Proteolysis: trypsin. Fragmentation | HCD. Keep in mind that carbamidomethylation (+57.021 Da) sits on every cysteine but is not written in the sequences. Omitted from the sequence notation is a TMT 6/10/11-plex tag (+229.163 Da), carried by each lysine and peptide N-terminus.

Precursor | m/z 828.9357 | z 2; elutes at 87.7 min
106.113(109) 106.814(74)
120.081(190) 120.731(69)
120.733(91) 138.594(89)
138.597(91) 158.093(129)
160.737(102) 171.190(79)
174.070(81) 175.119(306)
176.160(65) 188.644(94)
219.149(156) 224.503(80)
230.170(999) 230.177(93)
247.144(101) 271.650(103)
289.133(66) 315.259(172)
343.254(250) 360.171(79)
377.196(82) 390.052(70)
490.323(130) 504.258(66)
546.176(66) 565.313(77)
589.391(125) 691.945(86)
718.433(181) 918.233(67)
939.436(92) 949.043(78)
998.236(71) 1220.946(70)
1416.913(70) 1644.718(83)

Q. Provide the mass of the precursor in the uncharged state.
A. 1655.857 Da, i.e. (m/z − 1.00728) × 2.

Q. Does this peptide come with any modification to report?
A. No reportable modification.

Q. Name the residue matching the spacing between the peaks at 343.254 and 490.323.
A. Here the gap is 147.069, a match for phenylalanine (F) with its residue mass of 147.068.

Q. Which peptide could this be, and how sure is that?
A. IFVEFSAGAEAMR (99%)

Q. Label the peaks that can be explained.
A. 175.119 y_1; 377.196 y_3; 939.436 y_9; 343.254 b_1; 490.323 b_2; 589.391 b_3; 718.433 b_4; 158.093 y_1-NH3; 289.133 y_2-NH3; 360.171 y_3-NH3; 315.259 a_1; 120.081 immonium F; 230.170 tag ion